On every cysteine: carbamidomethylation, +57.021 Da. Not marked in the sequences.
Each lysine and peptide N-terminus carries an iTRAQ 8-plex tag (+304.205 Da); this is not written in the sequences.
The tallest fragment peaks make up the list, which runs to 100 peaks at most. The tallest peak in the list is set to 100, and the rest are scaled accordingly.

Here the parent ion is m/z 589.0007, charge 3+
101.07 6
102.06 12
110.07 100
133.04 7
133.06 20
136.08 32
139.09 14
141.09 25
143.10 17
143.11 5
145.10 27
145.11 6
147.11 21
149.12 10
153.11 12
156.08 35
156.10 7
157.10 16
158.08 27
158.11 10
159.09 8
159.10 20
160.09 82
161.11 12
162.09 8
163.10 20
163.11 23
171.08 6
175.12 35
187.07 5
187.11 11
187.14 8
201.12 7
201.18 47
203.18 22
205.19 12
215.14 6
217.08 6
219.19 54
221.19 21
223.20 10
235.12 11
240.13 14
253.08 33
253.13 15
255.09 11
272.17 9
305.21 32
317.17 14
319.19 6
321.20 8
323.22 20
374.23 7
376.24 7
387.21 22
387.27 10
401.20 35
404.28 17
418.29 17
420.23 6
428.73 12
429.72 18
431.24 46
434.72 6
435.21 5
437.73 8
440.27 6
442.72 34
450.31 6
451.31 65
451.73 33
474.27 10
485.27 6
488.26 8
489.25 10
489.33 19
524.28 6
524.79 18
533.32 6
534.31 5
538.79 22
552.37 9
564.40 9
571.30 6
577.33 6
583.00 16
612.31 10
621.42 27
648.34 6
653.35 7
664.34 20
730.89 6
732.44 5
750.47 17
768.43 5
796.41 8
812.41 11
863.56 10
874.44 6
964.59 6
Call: VEDH[+15.9949]TLEGLK (moderate)
Ion assignments: y1 at 451.31, y2 at 564.40, y3 at 621.42, y4 at 750.47, y5 at 863.56, y6 at 964.59, b1 at 404.28, b2 at 533.32, b3 at 648.34, b4^2 at 401.20, b5^2 at 451.73, y4-18 at 732.44, b5-18^2 at 442.72, precursor-18^3 at 583.00, E immonium at 102.06, H immonium at 110.07, whole tag at 305.21

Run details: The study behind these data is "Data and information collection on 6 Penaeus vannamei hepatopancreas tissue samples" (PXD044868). In terms of species, the sample is from Penaeus vannamei. Sample details: material: hepatopancreas; treatment: white spot syndrome virus infection; time: 12 h post infection. Digested with trypsin. Spectra were acquired on Q Exactive HF.